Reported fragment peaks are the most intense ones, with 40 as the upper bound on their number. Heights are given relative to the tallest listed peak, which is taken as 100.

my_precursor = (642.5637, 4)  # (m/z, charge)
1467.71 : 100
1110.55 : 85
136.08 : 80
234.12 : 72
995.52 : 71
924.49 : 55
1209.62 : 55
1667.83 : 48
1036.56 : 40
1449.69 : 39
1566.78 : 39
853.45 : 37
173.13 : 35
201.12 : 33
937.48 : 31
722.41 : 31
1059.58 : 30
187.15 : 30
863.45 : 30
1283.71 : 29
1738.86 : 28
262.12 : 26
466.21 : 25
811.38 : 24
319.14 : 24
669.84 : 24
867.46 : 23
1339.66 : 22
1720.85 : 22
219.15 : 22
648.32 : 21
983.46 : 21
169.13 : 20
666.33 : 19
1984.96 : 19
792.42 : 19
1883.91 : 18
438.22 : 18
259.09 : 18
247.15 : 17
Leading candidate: [Carbamidomethyl]-GFGFVTYATVEEVDAAMNARPHK (more likely than not, 70%)
Neutral mass: 2566.226 Da
Peak identities: Y immonium at 136.08, internal VT-CO at 173.13, internal VT at 201.12, internal FV-CO at 219.15, a2 at 234.12, internal FV at 247.15, internal EE at 259.09, b2 at 262.12, b3 at 319.14, a4 at 438.22, b4 at 466.21, b6-H2O at 648.32, b6 at 666.33, y12 2+ at 669.84, y6 at 722.41, b7-H2O at 811.38, y7 at 853.45, y8 at 924.49, b9-H2O at 983.46, y9 at 995.52, y10 at 1110.55, y11 at 1209.62, y13-H2O at 1449.69, y13 at 1467.71, y14 at 1566.78, y15 at 1667.83, y16-H2O at 1720.85, y16 at 1738.86, y17-H2O at 1883.91, y18-H2O at 1984.96

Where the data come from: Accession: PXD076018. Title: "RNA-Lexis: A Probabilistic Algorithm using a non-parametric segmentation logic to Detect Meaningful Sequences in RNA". Taxon: Homo sapiens. Cleaved with trypsin. The peptides were measured on Orbitrap Exploris 480. The peak lists were processed by MaxQuant, which moves fragments of known charge to their 1+ m/z.